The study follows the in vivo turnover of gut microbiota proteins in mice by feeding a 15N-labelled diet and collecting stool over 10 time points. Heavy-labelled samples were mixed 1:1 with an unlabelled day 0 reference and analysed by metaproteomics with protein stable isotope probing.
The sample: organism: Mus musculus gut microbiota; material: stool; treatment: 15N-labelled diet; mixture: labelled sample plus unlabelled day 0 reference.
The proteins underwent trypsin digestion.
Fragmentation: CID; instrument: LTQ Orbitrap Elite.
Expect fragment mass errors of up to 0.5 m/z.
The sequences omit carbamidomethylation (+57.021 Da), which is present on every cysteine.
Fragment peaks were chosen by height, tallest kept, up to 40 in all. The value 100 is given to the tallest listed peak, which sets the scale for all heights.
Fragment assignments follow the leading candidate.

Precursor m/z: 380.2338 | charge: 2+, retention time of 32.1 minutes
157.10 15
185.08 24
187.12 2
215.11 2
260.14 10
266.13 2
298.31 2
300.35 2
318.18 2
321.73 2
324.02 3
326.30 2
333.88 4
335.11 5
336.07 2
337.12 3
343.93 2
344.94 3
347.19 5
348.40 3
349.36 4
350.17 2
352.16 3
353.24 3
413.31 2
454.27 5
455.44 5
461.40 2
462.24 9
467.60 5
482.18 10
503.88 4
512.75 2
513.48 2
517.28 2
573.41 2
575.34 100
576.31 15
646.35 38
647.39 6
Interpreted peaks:
  575.34 y5
  646.35 y6
  185.08 b2
  157.10 a2
  576.31 y5 isotope
  462.24 y4
  647.39 y6 isotope
  347.19 y3
  413.31 b4
  298.31 b3
Likeliest peptide: IALDLSK (0.95)
PTMs: none
Molecular formula: C34H62N8O11
Calculated mass: 758.4538 Da
Cleavages seen: 4 of 6
Peptide ends: one end was not made by the enzyme
Residues whose order the peaks leave open: L5-K7